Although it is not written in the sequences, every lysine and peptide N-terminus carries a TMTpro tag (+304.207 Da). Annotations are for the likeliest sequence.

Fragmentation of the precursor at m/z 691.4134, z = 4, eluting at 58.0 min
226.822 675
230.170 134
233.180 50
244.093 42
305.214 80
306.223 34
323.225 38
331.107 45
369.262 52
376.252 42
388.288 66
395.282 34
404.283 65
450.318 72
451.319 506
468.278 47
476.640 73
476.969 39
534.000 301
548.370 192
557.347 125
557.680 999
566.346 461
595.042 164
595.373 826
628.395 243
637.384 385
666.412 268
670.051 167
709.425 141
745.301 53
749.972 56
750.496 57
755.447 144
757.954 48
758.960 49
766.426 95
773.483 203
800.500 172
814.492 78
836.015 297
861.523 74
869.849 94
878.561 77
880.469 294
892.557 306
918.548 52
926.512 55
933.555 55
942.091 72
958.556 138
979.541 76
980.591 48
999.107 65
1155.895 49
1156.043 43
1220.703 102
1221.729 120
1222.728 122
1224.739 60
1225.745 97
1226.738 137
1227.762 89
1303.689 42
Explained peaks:
int. NE 244.093
tag ion 305.214
b1++ 369.262
y1 451.319
b4+++ 476.640
b6+++ 534.000
b7+++ 557.680
y2 566.346
b8+++ 595.373
b9+++ 628.395
y3 637.384
b10+++ 666.412
b11+++ 709.425
b5++ 749.972
y4 766.426
b6++ 800.500
b7++ 836.015
y5 880.469
b8++ 892.557
b9++ 942.091
y6 979.541
b10++ 999.107
Best candidate: KKEEATALVNEADK - confident
Theoretical neutral mass: 2761.6332 Da
Error: -3.1 ppm
Bond coverage: 11 of 13
Source protein: Putative serine/threonine protein phosphatase (Bd2641, Q6MJX5)
Protein's organism: Bdellovibrio bacteriovorus
Precursor neutral mass: 2761.624 Da

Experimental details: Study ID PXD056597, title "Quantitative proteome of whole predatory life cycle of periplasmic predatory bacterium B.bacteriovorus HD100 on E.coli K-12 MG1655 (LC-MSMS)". Sample from Bdellovibrio bacteriovorus HD100. The sample: strain: HD100 and K-12 MG1655; material: cell pellet; genotype: wild type; medium: Ca/HEPES buffer. enzyme=trypsin. Acquired on Orbitrap Fusion Lumos.